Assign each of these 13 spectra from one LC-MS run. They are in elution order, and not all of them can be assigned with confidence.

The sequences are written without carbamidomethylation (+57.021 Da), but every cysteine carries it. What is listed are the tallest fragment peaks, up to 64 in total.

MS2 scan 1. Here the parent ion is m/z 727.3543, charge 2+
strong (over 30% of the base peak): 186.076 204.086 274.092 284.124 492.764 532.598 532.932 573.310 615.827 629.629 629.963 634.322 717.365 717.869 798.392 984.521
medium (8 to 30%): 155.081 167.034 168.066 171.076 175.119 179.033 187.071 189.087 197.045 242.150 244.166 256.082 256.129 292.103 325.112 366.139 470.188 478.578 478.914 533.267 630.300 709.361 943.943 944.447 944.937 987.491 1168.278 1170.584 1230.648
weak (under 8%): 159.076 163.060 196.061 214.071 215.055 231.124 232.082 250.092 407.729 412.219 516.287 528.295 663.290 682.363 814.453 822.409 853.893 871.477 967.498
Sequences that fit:
1. GEPGEP(ox)GP(ox)KGGIGNR - 0.75
2. other - 0.25
Ions assigned: 175.119: y1; 516.287: y5; 573.310: y6; 814.453: y8; 407.729: y8++; 871.477: y9; 984.521: y10; 492.764: y10++; 1170.584: y12; 634.322: y13++; 187.071: b2; 284.124: b3; 470.188: b5; 967.498: y10-NH3; 159.076: a2; 256.129: a3; 412.219: internal P(ox)GP(ox)K

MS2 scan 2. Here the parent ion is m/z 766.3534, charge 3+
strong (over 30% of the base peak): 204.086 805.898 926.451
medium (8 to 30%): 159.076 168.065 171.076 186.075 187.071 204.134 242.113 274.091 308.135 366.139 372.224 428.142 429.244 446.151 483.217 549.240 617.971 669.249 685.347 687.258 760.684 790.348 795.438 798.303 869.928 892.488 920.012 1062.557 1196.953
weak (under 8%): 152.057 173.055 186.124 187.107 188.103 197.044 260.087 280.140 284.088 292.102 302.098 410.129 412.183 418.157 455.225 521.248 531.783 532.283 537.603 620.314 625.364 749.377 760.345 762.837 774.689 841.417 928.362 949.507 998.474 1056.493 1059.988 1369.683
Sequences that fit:
1. GEN(deam)GS(ph)PGAPGAPGHPGPPGPVGPAGK - 0.75
2. other - 0.25
Ions assigned: 204.134: y2; 372.224: y4; 429.244: y5; 625.364: y7; 998.474: y23++; 187.071: b2; 302.098: b3; 186.124: y2-H2O; 187.107: y2-NH3; 284.088: b3-H2O; 428.142: b5-H3PO4; 159.076: a2; 760.345: precursor-H2O+++; 760.684: precursor-H2O+++ iso1

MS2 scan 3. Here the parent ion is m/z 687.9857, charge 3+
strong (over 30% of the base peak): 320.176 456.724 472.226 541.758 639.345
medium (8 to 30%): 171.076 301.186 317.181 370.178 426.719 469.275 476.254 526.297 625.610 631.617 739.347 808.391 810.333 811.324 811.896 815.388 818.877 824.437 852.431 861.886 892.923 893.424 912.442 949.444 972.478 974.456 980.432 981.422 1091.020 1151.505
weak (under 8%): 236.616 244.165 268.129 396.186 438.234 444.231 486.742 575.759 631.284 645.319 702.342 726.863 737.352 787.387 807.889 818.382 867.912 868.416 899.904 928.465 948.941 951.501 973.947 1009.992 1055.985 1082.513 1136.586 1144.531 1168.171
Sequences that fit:
1. GLP(ox)GPP(ox)GSNGNP(ox)GPP(ox)GPSGSP(ox)GK - 0.35
2. other - 0.65
Ions assigned: 317.181: y3; 645.319: y7; 702.342: y8; 815.388: y9; 912.442: y10; 456.724: y10++; 1082.513: y12; 541.758: y12++; 631.284: y21+++; 438.234: b5; 268.129: internal P(ox)GP

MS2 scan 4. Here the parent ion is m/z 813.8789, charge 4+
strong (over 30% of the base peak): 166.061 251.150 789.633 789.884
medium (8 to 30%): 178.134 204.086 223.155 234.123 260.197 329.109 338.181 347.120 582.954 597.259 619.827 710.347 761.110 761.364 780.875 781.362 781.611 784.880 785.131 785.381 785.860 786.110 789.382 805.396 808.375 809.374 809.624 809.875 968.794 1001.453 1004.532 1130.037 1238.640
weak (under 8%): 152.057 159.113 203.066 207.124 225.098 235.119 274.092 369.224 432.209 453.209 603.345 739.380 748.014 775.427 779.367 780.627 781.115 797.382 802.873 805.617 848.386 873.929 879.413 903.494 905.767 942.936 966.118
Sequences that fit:
1. LHSDSGISVDS(ph)QSLHDQQPHTQTASGQALK - 0.55
2. LHSDSGISVDSQS(ph)LHDQQPHTQTASGQALK - 0.40
The fragments leave the site open.
Ions assigned (best match): 260.197: y2; 603.345: y6; 775.427: y8; 903.494: y9; 1004.532: y10; 1238.640: y12; 619.827: y12++; 805.396: y15++; 873.929: y16++; 582.954: y16+++; 748.014: y20+++; 848.386: y23+++; 1001.453: y28+++; 251.150: b2; 338.181: b3; 453.209: b4; 597.259: b6; 710.347: b7; 797.382: b8; 739.380: y14-NH3++; 1130.037: y21-H3PO4++; 779.367: b8-H2O; 223.155: a2; 789.382: precursor-H3PO4++++; 809.374: precursor-H2O++++; 809.624: precursor-NH3++++; 203.066: internal SD; 207.124: internal PH-CO; 225.098: internal HS; 235.119: internal PH; 347.120: internal SDSG; 789.633: precursor-H3PO4++++ iso1; 789.884: precursor-H3PO4++++ iso2; 809.875: precursor-NH3++++ iso1

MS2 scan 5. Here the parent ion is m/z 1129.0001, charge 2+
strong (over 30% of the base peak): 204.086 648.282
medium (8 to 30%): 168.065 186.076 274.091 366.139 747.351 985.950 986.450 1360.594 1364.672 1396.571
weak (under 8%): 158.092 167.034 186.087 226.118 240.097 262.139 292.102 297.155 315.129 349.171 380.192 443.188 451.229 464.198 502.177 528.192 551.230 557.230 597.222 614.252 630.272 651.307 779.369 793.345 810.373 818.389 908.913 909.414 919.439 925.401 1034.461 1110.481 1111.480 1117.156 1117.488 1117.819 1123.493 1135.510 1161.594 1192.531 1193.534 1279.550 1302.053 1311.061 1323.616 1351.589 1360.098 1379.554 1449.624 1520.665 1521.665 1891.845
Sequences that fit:
1. GDNPGPQAAEQGTDTAVPSDSDK - 0.99
PTMs: none | Bonds covered: 15 of 22
Ions assigned: 262.139: y2; 349.171: y3; 464.198: y4; 551.230: y5; 648.282: y6; 747.351: y7; 818.389: y8; 919.439: y9; 1034.461: y10; 1135.510: y11; 1192.531: y12; 1449.624: y14; 1520.665: y15; 908.913: y18++; 985.950: y20++; 630.272: y6-H2O; 366.139: b4-H2O; 158.092: internal QG-CO; 186.087: internal QG; 226.118: internal PQ; 297.155: internal PQA; 315.129: internal EQG; 380.192: internal PGPQ; 451.229: internal PGPQA; 502.177: internal PSDSD; 909.414: y18++ iso1; 986.450: y20++ iso1; 1193.534: y12 iso1; 1521.665: y15 iso1

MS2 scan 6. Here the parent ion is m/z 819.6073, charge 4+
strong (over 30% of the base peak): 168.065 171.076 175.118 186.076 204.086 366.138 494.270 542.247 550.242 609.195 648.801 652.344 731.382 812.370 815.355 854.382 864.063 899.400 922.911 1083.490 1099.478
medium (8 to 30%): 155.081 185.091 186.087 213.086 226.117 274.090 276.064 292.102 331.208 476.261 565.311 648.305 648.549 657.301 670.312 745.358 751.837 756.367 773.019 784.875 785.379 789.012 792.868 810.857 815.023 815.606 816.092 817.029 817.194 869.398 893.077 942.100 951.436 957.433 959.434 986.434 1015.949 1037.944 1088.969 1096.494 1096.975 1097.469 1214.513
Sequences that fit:
1. GPP(ox)GHLGVP(ox)GPQGP(ox)SGQP(ox)GYCDP(ox)SSCSAYGVR - 0.15
2. GPP(ox)GHLGVP(ox)GP(ox)QGPSGQP(ox)GYCDP(ox)SSCSAYGVR - 0.15
3. other - 0.70
The fragments leave the site open.
Ions assigned (best match): 175.118: y1; 331.208: y3; 494.270: y4; 565.311: y5; 652.344: y6; 812.370: y7; 899.400: y8; 986.434: y9; 1099.478: y10; 550.242: y10++; 1214.513: y11; 155.081: b2; 731.382: b8; 784.875: b17++; 951.436: b20++; 1088.969: b22++; 476.261: y4-H2O; 815.355: precursor-NH3++++; 609.195: internal P(ox)GYCD; 785.379: b17++ iso1; 815.606: precursor-NH3++++ iso1

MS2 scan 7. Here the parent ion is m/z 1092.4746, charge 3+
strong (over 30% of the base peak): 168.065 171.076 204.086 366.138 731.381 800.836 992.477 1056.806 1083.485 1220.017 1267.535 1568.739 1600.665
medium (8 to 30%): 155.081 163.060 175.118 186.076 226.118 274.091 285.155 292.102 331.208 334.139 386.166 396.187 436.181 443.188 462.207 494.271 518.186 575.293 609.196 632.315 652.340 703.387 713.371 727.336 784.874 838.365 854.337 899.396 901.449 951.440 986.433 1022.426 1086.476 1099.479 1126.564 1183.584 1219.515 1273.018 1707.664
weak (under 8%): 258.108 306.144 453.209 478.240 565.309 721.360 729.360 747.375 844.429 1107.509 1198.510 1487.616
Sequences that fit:
1. GPP(ox)GHLGVP(ox)GPQGP(ox)SGQP(ox)GYCDP(ox)SSCSAYGVR - 0.70
2. GP(ox)PGHLGVP(ox)GPQGP(ox)SGQP(ox)GYCDP(ox)SSCSAYGVR - 0.05
3. other - 0.25
The fragments leave the site open.
Ions assigned (best match): 175.118: y1; 331.208: y3; 494.271: y4; 565.309: y5; 652.340: y6; 899.396: y8; 986.433: y9; 1099.479: y10; 1707.664: y15; 854.337: y15++; 1273.018: y24++; 155.081: b2; 462.207: b5; 575.293: b6; 632.315: b7; 731.381: b8; 844.429: b9; 901.449: b10; 1126.564: b12; 1183.584: b13; 1568.739: b17; 784.874: b17++; 951.440: b20++; 713.371: b8-H2O; 703.387: a8; 1086.476: precursor-H2O+++; 258.108: internal GP(ox)S; 334.139: internal P(ox)GY; 386.166: internal QGP(ox)S; 396.187: internal P(ox)GPQ; 453.209: internal P(ox)GPQG; 478.240: internal P(ox)GHLG; 609.196: internal P(ox)GYCD

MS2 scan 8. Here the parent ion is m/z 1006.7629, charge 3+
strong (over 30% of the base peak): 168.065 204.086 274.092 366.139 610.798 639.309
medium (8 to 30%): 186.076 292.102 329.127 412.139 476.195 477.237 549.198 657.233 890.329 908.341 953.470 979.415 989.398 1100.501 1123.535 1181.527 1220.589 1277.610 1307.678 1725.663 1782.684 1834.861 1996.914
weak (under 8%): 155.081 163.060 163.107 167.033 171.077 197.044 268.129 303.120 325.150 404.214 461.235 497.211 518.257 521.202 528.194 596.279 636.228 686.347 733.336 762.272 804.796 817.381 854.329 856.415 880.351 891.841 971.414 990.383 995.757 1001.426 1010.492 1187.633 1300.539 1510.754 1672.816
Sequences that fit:
1. CPAFP(ox)NSCTCTQDSVGPP(ox)GPP(ox)GP(ox)AGGP(ox)GAK - 0.35
2. other - 0.65
Ions assigned: 686.347: y8; 856.415: y10; 953.470: y11; 477.237: y11++; 1010.492: y12; 1123.535: y13; 1220.589: y14; 610.798: y14++; 1277.610: y15; 639.309: y15++; 329.127: b3; 476.195: b4; 268.129: internal GPP(ox); 325.150: internal GPP(ox)G

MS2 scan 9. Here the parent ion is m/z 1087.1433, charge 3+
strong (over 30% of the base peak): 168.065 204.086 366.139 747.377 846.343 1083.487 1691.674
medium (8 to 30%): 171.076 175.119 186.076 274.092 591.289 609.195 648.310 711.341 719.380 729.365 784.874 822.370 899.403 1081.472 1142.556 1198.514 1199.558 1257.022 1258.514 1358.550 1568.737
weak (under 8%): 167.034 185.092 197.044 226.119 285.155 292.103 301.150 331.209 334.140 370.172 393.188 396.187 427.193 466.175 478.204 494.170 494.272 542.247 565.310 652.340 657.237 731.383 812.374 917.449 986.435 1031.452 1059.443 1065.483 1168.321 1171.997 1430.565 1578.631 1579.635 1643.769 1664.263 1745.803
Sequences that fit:
1. GP(ox)P(ox)GHLGVP(ox)GPQGPSGQP(ox)GYCDPSSCSAYGVR - 0.70
2. other - 0.30
Ions assigned: 175.119: y1; 331.209: y3; 494.272: y4; 565.310: y5; 652.340: y6; 812.374: y7; 899.403: y8; 986.435: y9; 1083.487: y10; 542.247: y10++; 1198.514: y11; 1358.550: y12; 1578.631: y14; 1691.674: y15; 846.343: y15++; 1059.443: y20++; 1171.997: y22++; 1257.022: y24++; 171.076: b2; 478.204: b5; 591.289: b6; 648.310: b7; 747.377: b8; 917.449: b10; 1142.556: b12; 1568.737: b17; 784.874: b17++; 1031.452: b21++; 1065.483: y10-H2O; 729.365: b8-H2O; 719.380: a8; 1081.472: precursor-NH3+++; 185.092: internal PS; 226.119: internal PQ; 334.140: internal P(ox)GY; 370.172: internal QGPS; 396.187: internal P(ox)GPQ; 494.170: internal P(ox)GYC; 609.195: internal P(ox)GYCD; 1579.635: y14 iso1

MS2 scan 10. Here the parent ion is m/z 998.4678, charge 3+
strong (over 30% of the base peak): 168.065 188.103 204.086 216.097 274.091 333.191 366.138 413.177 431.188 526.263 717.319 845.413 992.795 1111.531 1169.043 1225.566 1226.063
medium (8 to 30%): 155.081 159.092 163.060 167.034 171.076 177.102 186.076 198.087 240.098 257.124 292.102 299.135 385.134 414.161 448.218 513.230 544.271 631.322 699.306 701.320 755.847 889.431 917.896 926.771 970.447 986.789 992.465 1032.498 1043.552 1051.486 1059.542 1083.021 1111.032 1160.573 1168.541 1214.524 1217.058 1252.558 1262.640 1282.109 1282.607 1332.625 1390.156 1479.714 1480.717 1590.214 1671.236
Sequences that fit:
1. NTNTINN(deam)GTQQQAQSMTTTIKPGDDWK - 0.85
2. other - 0.15
PTMs: deamidation on N7 | Bonds covered: 13 of 26
Ions assigned: 333.191: y2; 448.218: y3; 717.319: y6; 845.413: y7; 1059.542: y9; 631.322: y11++; 1479.714: y13; 1111.032: y20++; 1168.541: y21++; 1225.566: y22++; 1282.109: y23++; 1332.625: y24++; 926.771: y25+++; 216.097: b2; 431.188: b4; 544.271: b5; 699.306: y6-H2O; 1217.058: y22-NH3++; 198.087: b2-H2O; 413.177: b4-H2O; 414.161: b4-NH3; 526.263: b5-H2O; 188.103: a2; 992.465: precursor-H2O+++; 992.795: precursor-NH3+++; 155.081: internal PG; 257.124: internal QQ; 385.134: internal PGDD; 159.092: imm. W; 1111.531: y20++ iso1; 1169.043: y21++ iso1; 1226.063: y22++ iso1; 1282.607: y23++ iso1; 1480.717: y13 iso1

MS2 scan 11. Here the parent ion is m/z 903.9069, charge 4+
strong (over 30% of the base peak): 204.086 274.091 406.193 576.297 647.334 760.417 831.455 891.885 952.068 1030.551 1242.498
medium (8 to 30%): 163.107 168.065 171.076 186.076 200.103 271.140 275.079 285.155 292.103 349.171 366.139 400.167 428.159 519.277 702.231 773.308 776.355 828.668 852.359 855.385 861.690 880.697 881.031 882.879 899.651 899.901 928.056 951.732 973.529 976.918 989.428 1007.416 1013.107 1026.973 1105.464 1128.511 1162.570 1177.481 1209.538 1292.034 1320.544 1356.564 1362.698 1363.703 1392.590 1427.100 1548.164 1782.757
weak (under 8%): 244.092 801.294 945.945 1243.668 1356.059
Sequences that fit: none found

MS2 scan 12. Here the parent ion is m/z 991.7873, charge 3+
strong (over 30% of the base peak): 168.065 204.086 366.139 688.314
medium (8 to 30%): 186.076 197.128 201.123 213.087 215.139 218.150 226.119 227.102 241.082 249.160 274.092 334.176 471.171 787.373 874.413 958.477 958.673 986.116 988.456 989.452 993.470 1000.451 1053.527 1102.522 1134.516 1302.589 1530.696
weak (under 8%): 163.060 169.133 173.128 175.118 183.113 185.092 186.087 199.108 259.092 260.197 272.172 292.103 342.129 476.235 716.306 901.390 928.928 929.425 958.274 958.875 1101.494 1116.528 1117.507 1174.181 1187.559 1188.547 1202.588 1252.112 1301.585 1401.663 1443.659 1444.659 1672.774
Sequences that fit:
1. QEEESLGQVTDQVEVNAQN(deam)SVPDEEAK - 0.70
2. QEEESLGQVTDQVEVN(deam)AQNSVPDEEAK - 0.20
3. QEEESLGQVTDQVEVNAQ(deam)NSVPDEEAK - 0.05
The fragments leave the site open.
Ions assigned (best match): 218.150: y2; 476.235: y4; 688.314: y6; 787.373: y7; 874.413: y8; 989.452: y9; 1117.507: y10; 1188.547: y11; 1302.589: y12; 1401.663: y13; 1530.696: y14; 716.306: b6; 901.390: b8; 1000.451: b9; 1101.494: b10; 1443.659: b13; 201.123: y2-NH3; 241.082: b2-NH3; 986.116: precursor-NH3+++; 342.129: internal PDE; 471.171: internal PDEE; 1444.659: b13 iso1

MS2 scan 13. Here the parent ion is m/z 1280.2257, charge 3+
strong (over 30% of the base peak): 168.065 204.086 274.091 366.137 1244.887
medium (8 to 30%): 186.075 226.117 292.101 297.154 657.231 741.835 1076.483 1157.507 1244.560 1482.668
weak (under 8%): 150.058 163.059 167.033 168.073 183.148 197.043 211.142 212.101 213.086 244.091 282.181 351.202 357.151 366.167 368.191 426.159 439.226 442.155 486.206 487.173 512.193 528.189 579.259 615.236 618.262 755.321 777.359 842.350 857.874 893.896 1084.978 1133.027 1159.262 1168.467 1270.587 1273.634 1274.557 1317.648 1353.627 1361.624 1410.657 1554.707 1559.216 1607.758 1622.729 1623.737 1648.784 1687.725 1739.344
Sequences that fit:
1. GDQDAGACEVNP(ox)LACLPQAAACAPDLPAFSHGGFSHN - 0.30
2. other - 0.70
Ions assigned: 357.151: y3; 618.262: y6; 755.321: y7; 842.350: y8; 1157.507: y11; 579.259: y11++; 1270.587: y12; 1482.668: y14; 741.835: y14++; 777.359: y15++; 1076.483: y21++; 1133.027: y22++; 1361.624: y26++; 487.173: b5; 615.236: b7; 486.206: y4-H2O; 1274.557: precursor-NH3+++

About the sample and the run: Digestion was done with trypsin. Fragmentation by HCD.